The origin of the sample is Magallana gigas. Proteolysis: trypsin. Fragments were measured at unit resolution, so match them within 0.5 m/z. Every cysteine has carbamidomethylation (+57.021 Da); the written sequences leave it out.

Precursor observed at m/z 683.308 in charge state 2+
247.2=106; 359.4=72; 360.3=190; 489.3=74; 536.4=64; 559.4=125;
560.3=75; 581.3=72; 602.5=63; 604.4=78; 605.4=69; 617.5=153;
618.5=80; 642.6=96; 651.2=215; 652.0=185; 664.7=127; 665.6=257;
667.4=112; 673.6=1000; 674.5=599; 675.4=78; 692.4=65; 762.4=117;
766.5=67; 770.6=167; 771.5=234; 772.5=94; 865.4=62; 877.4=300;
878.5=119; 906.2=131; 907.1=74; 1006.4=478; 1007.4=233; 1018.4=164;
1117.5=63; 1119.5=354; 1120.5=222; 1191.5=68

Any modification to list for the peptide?
Yes. Modification(s): oxidation on M1.

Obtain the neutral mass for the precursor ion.
1364.601 Da. Working: subtract the proton mass 1.00728 from the m/z, then multiply by 2.

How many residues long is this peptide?
11 residues.

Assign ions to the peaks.
y3 +ALR: 359.4
y5 +NE: 602.5
y6 +C: 762.4
y7 +D: 877.4
y8 +E: 1006.4
y9 +I: 1119.5
b2 +M[Oxidation]V: 247.2
b3 +I: 360.3
b4 +E: 489.3
b5 +D: 604.4
b10: 1191.5
y9 iso1: 1120.5

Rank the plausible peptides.
M[Oxidation]VIEDCNEALR
Reliability: 99%
Could also be: none close

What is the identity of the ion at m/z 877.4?
The ion at m/z 877.4 is y7, corresponding to the last 7 residues (DCNEALR), charge 1+.

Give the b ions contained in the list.
b2, b3, b4, b5 and b10.